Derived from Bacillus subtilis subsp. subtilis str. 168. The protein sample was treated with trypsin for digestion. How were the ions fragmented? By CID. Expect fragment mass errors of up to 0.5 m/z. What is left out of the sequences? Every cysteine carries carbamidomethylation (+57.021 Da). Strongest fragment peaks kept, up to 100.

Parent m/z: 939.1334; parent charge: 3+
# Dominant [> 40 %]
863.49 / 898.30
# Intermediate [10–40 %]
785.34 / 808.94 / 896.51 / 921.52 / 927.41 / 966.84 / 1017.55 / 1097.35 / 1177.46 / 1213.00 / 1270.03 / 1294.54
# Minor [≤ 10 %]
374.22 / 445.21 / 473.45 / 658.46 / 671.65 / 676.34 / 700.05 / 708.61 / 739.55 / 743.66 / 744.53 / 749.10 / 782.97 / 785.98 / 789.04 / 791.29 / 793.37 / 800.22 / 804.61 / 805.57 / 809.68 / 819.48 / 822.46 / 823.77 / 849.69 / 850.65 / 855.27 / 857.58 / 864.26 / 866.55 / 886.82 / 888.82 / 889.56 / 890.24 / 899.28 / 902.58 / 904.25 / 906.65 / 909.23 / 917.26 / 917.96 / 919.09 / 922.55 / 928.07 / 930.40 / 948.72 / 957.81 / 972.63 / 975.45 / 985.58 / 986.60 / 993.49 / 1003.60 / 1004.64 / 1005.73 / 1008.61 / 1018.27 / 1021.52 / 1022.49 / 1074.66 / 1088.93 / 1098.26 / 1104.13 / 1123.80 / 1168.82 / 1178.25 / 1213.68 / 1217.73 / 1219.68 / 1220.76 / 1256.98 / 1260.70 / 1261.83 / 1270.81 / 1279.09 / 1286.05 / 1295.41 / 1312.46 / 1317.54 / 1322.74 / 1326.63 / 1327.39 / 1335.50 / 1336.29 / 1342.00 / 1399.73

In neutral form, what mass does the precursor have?
Take the m/z, subtract 1.00728, multiply what remains by 3, and you get 2814.378 Da.

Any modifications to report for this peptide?
Nope.

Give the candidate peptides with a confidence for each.
EVYACCTHPVLSGPAVERINNSTIK [0.99]

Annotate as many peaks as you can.
676.34 → y6
743.66 → y14 2+
785.34 → y21 3+
808.94 → y22 3+
863.49 → y23 3+
896.51 → y24 3+
898.30 → y17 2+
966.84 → y18 2+
1017.55 → y19 2+
1021.52 → b8
1022.49 → b8 isotope
1074.66 → y9
1097.35 → y20 2+
1177.46 → y21 2+
1213.00 → y22 2+
1270.03 → b23-H2O 2+ or b23-NH3 2+
1294.54 → y23 2+
1335.50 → b24 2+ or y24-NH3 2+

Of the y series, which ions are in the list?
y6, y9, y14, y17, y18, y19, y20, y21, y22, y23 and y24.

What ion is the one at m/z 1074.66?
Peak at m/z 1074.66, assigned y9: the last 9 residues (ERINNSTIK), charge 1+.